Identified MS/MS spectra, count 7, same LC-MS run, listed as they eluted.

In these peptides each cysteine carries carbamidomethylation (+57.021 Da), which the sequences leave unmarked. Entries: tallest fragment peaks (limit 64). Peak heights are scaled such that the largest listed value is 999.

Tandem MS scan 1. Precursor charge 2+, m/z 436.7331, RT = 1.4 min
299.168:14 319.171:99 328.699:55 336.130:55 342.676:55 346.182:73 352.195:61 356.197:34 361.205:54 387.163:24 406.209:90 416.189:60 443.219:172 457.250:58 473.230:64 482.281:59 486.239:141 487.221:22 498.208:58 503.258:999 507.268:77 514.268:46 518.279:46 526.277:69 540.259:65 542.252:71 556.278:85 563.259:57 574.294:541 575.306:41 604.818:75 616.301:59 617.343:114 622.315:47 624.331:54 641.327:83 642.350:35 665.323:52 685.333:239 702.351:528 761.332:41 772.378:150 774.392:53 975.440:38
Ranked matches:
- VAQAPSGSR: 99%
Share of listed intensity explained: 58% | Stretches of unproven order: V1-A2, G7-R9
Annotated peaks: b3 = 299.168, y3 = 319.171, y7-H2O 2+ = 342.676, b4-H2O = 352.195, y4 = 406.209, y5-NH3 = 486.239, y5 = 503.258, y6-H2O = 556.278, y6 = 574.294, y7-NH3 = 685.333, y7 = 702.351

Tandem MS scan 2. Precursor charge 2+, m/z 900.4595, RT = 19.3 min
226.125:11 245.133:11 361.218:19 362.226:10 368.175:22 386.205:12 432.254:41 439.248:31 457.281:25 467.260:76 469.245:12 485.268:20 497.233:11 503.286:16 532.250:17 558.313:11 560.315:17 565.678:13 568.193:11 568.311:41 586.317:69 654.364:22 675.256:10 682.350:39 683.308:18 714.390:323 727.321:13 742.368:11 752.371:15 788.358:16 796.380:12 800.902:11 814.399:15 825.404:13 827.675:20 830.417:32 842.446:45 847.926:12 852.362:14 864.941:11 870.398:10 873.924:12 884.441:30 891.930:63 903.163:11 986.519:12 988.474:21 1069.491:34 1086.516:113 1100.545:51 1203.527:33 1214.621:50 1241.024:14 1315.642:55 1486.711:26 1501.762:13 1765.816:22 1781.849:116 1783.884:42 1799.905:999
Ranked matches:
- AAGVSVTNNSGQPGGAASVR: 99%
Share of listed intensity explained: 74% | Stretches of unproven order: A2-G3, S10-G11, P13-G14, S18-R20
Annotated peaks: y3 = 361.218, b5 = 386.205, y4 = 432.254, b6-H2O = 467.260, b6 = 485.268, y5 = 503.286, y6 = 560.315, b7-H2O = 568.311, b7 = 586.317, b8-H2O = 682.350, y8 = 714.390, y16-H2O 2+ = 742.368, b9-H2O = 796.380, y17 2+ = 800.902, b9 = 814.399, y9 = 842.446, y19 2+ = 864.941, p-NH3 2+ = 891.930, y11 = 986.519, b12-NH3 = 1069.491, b12 = 1086.516, y12 = 1100.545, y14 = 1315.642, y16 = 1501.762, p = 1799.905

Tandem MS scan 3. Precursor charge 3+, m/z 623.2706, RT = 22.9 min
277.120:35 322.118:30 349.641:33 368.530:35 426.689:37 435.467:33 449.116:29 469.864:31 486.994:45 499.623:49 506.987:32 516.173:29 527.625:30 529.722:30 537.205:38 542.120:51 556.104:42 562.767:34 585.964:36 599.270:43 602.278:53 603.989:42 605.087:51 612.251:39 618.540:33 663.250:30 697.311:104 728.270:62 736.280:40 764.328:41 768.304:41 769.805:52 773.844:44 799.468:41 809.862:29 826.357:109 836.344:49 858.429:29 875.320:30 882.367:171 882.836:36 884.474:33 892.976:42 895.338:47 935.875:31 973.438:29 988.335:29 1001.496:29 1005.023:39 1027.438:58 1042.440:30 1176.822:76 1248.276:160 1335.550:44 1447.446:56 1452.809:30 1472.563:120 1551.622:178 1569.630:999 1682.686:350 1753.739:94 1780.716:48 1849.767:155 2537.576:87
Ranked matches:
- NAIPHCDSFEDNGYTK: 90%
Share of listed intensity explained: 46% | Stretches of unproven order: H5-S8, D11-K16
Annotated peaks: FE internal = 277.120, y6 = 697.311, y12-NH3 2+ = 728.270, y7 = 826.357, y8 = 973.438, b9 = 1042.440, y12 = 1472.563, y13-H2O = 1551.622, y13 = 1569.630, y14 = 1682.686, y15 = 1753.739

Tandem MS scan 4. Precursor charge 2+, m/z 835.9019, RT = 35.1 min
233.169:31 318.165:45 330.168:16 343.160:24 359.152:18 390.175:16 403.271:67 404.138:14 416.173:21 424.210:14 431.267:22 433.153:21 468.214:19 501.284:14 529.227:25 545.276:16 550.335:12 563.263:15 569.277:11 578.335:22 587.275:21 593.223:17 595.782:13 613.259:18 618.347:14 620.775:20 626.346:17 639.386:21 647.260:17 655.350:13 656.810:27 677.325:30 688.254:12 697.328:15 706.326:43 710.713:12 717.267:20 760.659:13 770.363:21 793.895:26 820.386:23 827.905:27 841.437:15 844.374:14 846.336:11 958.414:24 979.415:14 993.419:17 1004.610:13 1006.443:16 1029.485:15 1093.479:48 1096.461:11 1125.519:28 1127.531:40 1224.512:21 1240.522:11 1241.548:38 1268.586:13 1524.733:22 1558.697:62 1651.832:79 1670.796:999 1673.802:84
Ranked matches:
- IFGIFTHCQYQEK: 90%
Share of listed intensity explained: 51% | Stretches of unproven order: I1-G3, T6-K13
Annotated peaks: a2 = 233.169, a4 = 403.271, b4 = 431.267, b5 = 578.335, y9 2+ = 620.775, y10 2+ = 677.325, y12-H2O 2+ = 770.363, y8 = 1093.479, p = 1670.796

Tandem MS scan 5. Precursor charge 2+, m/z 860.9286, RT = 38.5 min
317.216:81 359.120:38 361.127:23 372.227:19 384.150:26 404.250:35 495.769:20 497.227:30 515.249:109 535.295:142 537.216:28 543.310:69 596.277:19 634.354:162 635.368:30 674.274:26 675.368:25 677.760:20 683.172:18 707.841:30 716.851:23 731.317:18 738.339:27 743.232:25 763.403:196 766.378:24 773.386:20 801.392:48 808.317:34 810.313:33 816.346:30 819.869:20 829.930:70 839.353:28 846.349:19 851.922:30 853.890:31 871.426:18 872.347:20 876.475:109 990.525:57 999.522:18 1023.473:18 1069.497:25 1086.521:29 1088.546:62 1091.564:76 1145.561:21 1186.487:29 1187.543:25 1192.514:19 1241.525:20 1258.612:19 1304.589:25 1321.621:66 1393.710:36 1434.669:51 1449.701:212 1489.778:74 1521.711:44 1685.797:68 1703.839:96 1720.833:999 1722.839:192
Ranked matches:
- TGIQDDTNIEVMSGLK: 99%
Share of listed intensity explained: 62% | Stretches of unproven order: T1-I3, G14-K16
Annotated peaks: y3 = 317.216, QDD internal = 359.120, y4 = 404.250, y9 2+ = 495.769, b5-H2O = 497.227, b5 = 515.249, y5 = 535.295, y6 = 634.354, b7 = 731.317, y7 = 763.403, y14-NH3 2+ = 773.386, y15-H2O 2+ = 801.392, p-H2O 2+ = 851.922, y8 = 876.475, y9 = 990.525, b10-H2O = 1069.497, y10 = 1091.564, y12-NH3 = 1304.589, y12 = 1321.621, y13 = 1449.701, p = 1720.833

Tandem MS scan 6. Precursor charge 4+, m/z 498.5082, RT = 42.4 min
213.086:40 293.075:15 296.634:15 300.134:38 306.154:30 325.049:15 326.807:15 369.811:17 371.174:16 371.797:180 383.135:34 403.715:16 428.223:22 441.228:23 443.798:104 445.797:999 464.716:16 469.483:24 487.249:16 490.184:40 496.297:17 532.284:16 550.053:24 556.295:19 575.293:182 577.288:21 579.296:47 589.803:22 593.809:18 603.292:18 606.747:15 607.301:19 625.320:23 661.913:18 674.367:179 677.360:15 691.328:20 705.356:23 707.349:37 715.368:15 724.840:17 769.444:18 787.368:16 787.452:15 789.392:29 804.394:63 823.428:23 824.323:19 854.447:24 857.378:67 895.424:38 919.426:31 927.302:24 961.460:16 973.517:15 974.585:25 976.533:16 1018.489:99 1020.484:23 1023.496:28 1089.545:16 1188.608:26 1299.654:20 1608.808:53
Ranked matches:
- VDVQHLNPDWLVFSGHK: 99%
Share of listed intensity explained: 20% | Stretches of unproven order: V1-H5, P8-D9, S14-K17
Annotated peaks: b7 2+ = 403.715, y4 = 428.223, y5 = 575.293, b5 = 579.296, y6 = 674.367, y7-H2O = 769.444, y7 = 787.452, b7-NH3 = 789.392, y8 = 973.517, b9 = 1018.489, y11 = 1299.654

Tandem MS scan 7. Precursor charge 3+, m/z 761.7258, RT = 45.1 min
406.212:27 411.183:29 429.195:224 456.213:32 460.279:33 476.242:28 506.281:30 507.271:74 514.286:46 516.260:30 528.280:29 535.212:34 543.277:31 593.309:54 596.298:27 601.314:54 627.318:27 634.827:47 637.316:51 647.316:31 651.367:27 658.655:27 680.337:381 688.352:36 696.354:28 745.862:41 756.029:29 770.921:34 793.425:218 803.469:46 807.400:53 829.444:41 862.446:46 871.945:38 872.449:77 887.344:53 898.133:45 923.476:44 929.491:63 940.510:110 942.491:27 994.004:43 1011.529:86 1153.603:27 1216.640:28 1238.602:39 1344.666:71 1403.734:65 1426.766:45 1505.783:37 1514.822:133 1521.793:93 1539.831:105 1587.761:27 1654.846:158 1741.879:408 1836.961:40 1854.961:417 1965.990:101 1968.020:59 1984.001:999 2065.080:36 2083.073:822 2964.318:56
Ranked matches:
- AEVEISDGTIKEAFLSSTMVR: 99%
Share of listed intensity explained: 70% | Stretches of unproven order: A1-E2, G8-I10, K11-E12, A13-F14, T18-R21
Annotated peaks: b4-H2O = 411.183, b4 = 429.195, y4 = 506.281, y5 = 593.309, y11 2+ = 634.827, y6 = 680.337, b14 2+ = 745.862, y7 = 793.425, y16-H2O 2+ = 862.446, y8-NH3 = 923.476, y9 = 1011.529, y14-H2O = 1521.793, y14 = 1539.831, y15 = 1654.846, y16 = 1741.879, y17-H2O = 1836.961, y17 = 1854.961, y18-H2O = 1965.990, y18 = 1984.001, y19-H2O = 2065.080, y19 = 2083.073

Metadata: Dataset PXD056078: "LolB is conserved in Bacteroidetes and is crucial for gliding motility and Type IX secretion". Material from Flavobacterium johnsoniae was analysed. Digestion protease: trypsin. Instrument = timsTOF Pro.